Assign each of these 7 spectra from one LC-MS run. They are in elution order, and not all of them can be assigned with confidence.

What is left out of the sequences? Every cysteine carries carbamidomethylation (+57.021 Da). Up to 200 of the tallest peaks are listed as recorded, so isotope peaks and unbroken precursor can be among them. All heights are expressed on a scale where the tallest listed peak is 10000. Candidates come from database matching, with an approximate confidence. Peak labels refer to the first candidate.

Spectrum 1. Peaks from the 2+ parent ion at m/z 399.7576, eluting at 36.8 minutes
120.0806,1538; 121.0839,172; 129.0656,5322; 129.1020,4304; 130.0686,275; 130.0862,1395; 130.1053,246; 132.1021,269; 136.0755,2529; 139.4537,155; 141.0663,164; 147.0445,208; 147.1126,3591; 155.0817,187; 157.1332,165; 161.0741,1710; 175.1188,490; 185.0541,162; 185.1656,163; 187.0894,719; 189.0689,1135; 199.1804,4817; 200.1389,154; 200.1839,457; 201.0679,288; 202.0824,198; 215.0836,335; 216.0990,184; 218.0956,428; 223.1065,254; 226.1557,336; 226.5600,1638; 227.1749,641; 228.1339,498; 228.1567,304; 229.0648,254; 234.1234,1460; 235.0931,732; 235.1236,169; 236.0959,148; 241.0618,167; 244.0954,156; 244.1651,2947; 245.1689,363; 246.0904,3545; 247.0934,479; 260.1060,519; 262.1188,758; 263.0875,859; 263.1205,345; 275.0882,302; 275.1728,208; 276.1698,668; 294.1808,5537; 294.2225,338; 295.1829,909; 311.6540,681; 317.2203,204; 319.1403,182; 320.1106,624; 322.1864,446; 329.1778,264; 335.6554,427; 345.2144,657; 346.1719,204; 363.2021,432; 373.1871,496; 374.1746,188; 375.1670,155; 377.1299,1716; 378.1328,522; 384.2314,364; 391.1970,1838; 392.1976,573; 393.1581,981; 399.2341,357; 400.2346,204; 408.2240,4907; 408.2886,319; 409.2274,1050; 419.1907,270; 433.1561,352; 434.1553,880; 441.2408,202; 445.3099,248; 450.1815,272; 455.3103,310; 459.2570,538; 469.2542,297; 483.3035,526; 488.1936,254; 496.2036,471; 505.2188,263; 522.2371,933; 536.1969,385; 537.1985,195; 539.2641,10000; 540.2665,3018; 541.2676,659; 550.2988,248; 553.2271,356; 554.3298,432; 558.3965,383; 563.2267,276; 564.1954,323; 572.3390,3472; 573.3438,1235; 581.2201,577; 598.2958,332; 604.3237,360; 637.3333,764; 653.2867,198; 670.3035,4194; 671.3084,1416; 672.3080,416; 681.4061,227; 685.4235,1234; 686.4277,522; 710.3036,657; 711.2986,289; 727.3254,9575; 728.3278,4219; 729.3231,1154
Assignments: y1-H2O (129.10) | y1-NH3 (130.09) | y1-H2O iso1 (130.11) | y1 (147.11) | a2 (199.18) | a2 iso1 (200.18) | y2-H2O (226.16) | b2 (227.17) | y2 (244.17) | y2 iso1 (245.17) | y3 (345.21) | y4-H2O (441.24) | y4 (459.26) | y5-H2O (554.33) | y5 (572.34) | y5 iso1 (573.34) | y6 (685.42) | y6 iso1 (686.43)
Interpretation: LIINTPK
Confidence: 95%
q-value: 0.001
Source protein: Uncharacterized protein (Ferpe_0322, H9UAC0)
Further peaks fit a co-eluting peptide: AGMMNFK (2+), giving b2 (129.07) | b3 (260.11) | y2 (294.18) | y3 (408.22) | y4 (539.26) | y5 (670.30) | y6 (727.33)

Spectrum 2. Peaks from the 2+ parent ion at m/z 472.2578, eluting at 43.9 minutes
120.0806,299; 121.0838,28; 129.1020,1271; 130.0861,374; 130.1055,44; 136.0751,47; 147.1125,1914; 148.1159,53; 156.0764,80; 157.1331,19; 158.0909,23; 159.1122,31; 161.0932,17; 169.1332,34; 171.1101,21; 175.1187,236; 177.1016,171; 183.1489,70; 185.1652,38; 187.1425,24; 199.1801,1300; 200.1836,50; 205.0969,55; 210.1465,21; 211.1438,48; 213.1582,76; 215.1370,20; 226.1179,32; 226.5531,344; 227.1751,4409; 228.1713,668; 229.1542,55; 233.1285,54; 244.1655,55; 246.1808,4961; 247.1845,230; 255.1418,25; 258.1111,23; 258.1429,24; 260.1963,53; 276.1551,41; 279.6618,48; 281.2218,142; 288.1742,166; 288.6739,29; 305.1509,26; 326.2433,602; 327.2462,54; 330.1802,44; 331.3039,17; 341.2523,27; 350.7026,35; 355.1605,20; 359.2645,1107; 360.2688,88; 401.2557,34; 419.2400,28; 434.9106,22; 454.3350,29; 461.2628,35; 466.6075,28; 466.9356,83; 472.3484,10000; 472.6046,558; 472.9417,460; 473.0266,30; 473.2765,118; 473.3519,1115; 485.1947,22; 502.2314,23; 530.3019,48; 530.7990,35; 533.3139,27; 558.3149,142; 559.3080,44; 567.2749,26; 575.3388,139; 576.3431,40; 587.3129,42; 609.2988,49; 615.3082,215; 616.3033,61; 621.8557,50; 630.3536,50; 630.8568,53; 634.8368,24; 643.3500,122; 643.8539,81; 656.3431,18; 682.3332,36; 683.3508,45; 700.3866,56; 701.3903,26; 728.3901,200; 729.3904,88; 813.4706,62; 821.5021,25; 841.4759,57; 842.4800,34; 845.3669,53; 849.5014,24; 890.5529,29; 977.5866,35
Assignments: none made
Interpretation: unassigned

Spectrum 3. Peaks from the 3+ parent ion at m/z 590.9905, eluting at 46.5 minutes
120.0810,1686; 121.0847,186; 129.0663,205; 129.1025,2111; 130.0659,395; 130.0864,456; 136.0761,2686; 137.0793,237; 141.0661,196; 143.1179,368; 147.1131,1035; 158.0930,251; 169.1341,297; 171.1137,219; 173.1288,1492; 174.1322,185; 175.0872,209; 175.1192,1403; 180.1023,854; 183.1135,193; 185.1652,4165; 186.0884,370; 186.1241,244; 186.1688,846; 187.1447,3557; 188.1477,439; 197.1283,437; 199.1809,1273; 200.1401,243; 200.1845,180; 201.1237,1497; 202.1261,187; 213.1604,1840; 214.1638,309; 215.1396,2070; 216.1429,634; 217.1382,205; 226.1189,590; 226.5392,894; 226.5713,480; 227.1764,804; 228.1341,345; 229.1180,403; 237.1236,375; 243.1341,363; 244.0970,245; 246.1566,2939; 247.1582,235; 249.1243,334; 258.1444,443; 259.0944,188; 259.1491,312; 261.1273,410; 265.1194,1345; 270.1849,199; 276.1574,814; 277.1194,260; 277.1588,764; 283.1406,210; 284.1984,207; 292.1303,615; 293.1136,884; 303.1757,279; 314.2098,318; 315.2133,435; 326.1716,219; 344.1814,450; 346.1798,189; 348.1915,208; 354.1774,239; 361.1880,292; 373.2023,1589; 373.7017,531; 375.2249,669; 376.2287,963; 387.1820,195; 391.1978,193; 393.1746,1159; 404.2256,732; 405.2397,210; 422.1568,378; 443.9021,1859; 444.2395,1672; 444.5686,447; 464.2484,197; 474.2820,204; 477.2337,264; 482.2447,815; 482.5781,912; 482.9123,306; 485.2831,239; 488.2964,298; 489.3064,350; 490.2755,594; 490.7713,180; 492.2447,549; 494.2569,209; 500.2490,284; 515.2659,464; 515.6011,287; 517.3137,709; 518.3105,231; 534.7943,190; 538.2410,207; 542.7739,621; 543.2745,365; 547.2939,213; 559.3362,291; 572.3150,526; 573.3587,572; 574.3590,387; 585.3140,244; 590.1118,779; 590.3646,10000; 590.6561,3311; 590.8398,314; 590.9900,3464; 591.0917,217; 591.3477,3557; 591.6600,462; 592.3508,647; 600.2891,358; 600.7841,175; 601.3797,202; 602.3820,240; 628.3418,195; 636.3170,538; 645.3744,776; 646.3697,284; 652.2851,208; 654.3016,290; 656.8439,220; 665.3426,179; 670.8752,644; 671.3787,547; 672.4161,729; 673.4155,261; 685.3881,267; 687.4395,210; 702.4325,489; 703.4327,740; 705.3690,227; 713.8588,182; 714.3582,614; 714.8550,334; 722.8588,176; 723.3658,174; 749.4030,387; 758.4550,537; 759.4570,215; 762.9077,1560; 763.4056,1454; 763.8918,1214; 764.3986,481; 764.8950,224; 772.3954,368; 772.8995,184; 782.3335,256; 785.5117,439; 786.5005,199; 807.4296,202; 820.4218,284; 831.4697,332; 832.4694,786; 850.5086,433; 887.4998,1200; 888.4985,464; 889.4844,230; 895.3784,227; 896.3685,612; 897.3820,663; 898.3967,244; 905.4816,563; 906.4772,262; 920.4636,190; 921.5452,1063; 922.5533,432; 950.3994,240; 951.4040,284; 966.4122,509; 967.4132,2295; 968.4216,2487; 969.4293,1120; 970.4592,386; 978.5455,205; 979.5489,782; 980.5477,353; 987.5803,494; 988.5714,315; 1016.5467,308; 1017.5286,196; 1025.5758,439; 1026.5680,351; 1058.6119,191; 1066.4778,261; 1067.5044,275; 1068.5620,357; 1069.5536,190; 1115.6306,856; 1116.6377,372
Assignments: none made
Interpretation: no confident match
Part of the spectrum fits: YEELQITAGR (2+), giving y1 (175.12) | b2 (293.11) | y3 (303.18) | y4 (404.23) | b3 (422.16) | y7 (758.46) | y8 (887.50)

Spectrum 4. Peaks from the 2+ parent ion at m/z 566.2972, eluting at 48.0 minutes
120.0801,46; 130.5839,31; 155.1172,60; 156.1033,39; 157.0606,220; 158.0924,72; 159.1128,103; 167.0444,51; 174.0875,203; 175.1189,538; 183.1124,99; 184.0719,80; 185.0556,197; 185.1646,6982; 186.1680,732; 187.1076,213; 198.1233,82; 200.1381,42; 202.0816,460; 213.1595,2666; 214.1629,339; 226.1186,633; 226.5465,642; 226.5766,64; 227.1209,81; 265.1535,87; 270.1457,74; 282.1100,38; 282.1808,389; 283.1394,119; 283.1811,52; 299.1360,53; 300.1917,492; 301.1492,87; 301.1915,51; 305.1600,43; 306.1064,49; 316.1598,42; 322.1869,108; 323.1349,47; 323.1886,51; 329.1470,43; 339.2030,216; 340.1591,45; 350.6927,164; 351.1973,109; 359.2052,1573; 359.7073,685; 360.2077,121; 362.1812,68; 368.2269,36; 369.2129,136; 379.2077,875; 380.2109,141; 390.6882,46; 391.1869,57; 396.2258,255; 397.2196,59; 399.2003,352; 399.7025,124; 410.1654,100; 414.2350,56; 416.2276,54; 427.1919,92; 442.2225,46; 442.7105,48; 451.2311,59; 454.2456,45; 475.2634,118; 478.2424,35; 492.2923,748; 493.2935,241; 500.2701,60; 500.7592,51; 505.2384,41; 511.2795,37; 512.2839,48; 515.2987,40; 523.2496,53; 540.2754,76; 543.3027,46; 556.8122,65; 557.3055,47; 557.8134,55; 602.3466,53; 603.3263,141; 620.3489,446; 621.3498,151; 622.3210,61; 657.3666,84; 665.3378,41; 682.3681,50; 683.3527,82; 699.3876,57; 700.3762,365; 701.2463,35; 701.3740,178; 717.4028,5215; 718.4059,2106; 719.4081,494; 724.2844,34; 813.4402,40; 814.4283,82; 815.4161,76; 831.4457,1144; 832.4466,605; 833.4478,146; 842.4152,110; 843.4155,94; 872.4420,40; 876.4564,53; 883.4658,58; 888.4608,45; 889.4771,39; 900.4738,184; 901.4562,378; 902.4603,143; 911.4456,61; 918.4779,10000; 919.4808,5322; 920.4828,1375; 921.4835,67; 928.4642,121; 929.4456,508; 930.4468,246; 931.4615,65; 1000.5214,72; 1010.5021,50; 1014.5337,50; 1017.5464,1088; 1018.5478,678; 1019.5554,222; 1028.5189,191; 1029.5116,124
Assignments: none made
Interpretation: unassigned
Part of the spectrum fits: IVSNPQLGFR (2+), giving y1 (175.12) | b2 (213.16) | b3 (300.19) | y2 (322.19) | y3 (379.21) | b4 (414.24) | y4 (492.29) | y5 (620.35) | y6 (717.40) | y7 (831.45) | y8 (918.48) | y9 (1017.55)

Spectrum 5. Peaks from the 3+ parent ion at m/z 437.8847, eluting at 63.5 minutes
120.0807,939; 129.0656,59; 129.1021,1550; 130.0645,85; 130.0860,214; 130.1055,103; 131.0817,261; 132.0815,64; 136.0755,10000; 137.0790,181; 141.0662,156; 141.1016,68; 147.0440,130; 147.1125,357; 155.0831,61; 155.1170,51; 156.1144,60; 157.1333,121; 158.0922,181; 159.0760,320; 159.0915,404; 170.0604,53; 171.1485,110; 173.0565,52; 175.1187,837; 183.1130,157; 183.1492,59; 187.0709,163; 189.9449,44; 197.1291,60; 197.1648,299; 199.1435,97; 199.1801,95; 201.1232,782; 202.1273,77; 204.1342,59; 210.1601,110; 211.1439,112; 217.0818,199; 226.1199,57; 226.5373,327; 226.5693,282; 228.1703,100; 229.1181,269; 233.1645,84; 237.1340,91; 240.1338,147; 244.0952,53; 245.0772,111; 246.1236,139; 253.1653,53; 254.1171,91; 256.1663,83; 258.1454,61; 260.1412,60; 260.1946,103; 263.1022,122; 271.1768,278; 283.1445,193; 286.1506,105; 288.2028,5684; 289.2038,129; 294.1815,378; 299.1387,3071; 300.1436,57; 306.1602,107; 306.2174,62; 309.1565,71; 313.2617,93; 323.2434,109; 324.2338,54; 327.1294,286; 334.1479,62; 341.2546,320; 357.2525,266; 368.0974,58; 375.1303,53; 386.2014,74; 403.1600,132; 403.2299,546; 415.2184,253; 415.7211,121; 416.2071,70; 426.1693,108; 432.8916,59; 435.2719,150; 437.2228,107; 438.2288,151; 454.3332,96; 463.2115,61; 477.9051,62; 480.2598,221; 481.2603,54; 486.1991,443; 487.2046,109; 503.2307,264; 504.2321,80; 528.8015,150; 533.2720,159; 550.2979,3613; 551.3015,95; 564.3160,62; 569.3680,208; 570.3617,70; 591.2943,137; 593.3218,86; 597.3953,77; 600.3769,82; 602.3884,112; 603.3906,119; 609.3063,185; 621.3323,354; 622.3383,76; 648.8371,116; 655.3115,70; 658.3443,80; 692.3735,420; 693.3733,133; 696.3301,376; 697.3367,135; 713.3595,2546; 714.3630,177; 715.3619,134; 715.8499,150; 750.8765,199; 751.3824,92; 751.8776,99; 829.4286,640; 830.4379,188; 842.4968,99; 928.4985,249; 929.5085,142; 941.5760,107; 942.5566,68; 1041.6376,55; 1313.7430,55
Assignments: Imm-F (120.08) | y1-H2O (129.10) | y1-NH3 (130.09) | y1-H2O iso1 (130.11) | y1 (147.11) | Imm-W (159.09) | b2 (260.14) | y2 (294.18) | y3 (480.26) | y3 iso1 (481.26) | b4-NH3 (486.20) | b4-NH3 iso1 (487.20) | b4 (503.23) | b4 iso1 (504.23) | y4-H2O (591.29) | y4 (609.31) | y5 (696.33) | y5 iso1 (697.34)
Interpretation: KMENISEWFK
Confidence: 90%
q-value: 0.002
Source protein: Methyl-accepting chemotaxis protein (Ferpe_0173, H9U9Y1)

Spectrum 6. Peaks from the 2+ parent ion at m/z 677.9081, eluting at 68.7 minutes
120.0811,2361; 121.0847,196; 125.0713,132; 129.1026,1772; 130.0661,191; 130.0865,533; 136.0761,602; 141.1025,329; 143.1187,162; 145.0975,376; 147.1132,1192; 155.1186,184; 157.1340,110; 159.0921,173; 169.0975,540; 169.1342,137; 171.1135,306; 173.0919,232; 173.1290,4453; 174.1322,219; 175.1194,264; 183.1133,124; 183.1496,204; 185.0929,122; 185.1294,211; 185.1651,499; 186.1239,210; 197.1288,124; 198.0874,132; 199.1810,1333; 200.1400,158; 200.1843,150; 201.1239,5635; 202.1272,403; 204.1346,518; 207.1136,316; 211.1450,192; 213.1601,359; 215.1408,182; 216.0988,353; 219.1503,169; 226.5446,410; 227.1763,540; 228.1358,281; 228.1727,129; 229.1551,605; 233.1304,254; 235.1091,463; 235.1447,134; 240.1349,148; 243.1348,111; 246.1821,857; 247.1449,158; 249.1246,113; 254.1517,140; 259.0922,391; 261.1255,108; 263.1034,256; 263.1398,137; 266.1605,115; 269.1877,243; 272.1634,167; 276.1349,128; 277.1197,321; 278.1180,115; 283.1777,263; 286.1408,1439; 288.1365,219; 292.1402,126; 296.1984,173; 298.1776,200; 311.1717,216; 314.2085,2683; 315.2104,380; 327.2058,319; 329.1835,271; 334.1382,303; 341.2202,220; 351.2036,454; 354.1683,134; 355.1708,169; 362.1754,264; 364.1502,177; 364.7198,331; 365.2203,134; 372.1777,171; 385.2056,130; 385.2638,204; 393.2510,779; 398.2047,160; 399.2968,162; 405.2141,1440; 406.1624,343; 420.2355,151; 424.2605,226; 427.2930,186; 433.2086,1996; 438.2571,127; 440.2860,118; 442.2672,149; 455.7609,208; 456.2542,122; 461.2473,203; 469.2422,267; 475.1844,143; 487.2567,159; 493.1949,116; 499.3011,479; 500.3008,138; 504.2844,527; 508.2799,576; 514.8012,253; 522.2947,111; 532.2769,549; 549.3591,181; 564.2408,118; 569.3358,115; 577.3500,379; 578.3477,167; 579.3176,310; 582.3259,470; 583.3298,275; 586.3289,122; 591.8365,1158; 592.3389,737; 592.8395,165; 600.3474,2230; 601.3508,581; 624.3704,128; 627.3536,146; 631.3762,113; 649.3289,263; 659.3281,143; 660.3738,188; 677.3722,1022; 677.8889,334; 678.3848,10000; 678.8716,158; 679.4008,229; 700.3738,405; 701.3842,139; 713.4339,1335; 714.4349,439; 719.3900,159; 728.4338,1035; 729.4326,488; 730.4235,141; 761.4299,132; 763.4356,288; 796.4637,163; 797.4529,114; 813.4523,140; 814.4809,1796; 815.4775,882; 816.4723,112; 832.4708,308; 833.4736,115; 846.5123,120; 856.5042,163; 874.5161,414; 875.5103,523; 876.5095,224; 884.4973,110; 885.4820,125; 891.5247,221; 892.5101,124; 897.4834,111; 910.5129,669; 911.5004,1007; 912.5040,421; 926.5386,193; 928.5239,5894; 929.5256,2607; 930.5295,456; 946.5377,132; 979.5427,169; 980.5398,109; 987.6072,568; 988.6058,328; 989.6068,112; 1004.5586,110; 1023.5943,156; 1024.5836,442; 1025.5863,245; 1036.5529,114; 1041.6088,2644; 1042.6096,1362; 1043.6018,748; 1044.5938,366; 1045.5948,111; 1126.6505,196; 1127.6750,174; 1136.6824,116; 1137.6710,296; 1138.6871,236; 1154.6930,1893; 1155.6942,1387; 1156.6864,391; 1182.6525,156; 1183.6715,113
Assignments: none made
Interpretation: unknown
Part of the spectrum fits: IVNIHPSLLPAFPGKDAIK (3+), giving y1 (147.11) | b2 (213.16) | b4 (440.29) | b5 (577.35) | y6 (631.38) | y7 (728.43) | b7 (761.43) | b8 (874.52) | y9 (946.54) | b11 (1155.69)

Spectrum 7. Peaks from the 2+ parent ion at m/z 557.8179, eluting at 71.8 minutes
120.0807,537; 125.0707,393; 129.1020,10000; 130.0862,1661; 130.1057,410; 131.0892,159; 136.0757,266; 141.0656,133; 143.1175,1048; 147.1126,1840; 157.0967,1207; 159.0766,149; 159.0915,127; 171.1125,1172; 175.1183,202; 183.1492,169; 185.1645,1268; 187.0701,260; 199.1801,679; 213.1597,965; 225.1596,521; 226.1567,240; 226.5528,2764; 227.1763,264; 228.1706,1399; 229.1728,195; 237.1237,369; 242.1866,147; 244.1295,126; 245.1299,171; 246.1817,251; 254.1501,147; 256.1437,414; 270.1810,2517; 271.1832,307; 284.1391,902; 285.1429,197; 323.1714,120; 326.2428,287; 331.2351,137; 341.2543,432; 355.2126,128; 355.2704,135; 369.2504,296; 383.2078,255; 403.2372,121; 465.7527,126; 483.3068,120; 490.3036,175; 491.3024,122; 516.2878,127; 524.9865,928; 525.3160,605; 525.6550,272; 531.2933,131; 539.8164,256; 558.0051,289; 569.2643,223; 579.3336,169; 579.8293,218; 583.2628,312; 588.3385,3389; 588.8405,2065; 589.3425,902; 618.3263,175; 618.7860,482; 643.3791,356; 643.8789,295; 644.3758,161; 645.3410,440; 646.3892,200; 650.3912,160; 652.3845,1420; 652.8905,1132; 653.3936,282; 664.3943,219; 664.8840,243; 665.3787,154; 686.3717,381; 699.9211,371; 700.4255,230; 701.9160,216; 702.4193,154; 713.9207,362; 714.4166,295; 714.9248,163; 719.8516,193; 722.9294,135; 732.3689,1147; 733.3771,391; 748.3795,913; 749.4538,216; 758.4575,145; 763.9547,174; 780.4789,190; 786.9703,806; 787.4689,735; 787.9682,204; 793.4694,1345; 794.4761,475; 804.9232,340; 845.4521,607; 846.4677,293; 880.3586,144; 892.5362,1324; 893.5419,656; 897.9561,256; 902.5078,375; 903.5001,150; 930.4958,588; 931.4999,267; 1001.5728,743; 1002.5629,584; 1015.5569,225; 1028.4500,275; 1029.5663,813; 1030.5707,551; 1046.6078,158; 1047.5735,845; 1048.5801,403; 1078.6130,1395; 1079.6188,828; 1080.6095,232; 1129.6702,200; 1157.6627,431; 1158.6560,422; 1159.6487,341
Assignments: a2 (129.10) | a2 iso1 (130.11) | b2 (157.10) | y1 (175.12) | a3 (242.19) | b3 (270.18) | b3 iso1 (271.18) | y5++ (323.17) | y5 (645.34) | y6 (732.37) | y6 iso1 (733.38) | y7 (845.45) | y9 (1015.56)
Interpretation: VGLISPEMLR
Confidence: 80%
Further peaks fit a co-eluting peptide: VGLVKPWVFRPFVK (3+), giving y1 (147.11) | y2 (246.18) | b4 (369.25) | y4 (490.30) | b7 (780.48) | y6 (793.47) | y7 (892.54) | y8 (1078.61)

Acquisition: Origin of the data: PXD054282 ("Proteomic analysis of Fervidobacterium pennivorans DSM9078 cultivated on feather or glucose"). Source organism: Fervidobacterium pennivorans DSM 9078. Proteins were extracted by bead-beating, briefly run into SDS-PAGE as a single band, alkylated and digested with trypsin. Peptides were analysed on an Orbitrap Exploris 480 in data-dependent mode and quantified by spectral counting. Sample details: strain: DSM 9078; genome: CP003260. Enzyme: trypsin. Source instrument: Orbitrap Exploris 480.